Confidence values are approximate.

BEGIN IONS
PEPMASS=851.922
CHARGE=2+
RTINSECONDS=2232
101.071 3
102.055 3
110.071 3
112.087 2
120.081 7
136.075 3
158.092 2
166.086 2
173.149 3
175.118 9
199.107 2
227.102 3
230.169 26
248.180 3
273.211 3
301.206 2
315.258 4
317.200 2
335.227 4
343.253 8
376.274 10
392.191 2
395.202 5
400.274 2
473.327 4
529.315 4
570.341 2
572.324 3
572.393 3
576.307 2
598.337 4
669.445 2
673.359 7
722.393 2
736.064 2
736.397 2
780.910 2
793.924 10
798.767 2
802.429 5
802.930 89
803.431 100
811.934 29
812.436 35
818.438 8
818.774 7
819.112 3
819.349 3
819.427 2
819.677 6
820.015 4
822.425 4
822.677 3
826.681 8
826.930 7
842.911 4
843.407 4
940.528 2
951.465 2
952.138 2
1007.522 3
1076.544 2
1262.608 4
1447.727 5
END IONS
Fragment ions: 175.118 (y1), 1007.522 (y8), 343.253 (b1), 400.274 (b2), 529.315 (b3), 158.092 (y1-NH3), 392.191 (y3-NH3), 1076.544 (y9-H3PO4), 1262.608 (y11-H3PO4), 598.337 (b4-H3PO4), 940.528 (b7-H3PO4), 315.258 (a1), 802.930 (precursor-H3PO4^2), 842.911 (precursor-H2O^2), 843.407 (precursor-NH3^2), 101.071 (imm. Q), 102.055 (imm. E), 112.087 (imm. R-NH3), 120.081 (imm. F), 230.169 (cleaved tag), 803.431 (precursor-H3PO4^2 13C)
Candidate sequences:
  (+229.16)-LGES(+79.97)QTLQQFSR	very strong
Mods: a TMT 6/10/11-plex tag on the N-terminus and phosphorylation on S4
Species: Danio rerio
Precursor neutral mass: 1701.829 Da
Stretches of unproven order: Q5-S11

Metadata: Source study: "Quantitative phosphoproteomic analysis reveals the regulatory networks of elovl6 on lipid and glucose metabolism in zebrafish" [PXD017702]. The analysed material came from Danio rerio. Sample details: material: liver; extract: IMAC phosphopeptide enrichment; tmt mix: wild type and elovl6 knockout livers. The enzyme used for digestion was trypsin. Peptides were fragmented with HCD and the spectra were recorded on Q Exactive Plus.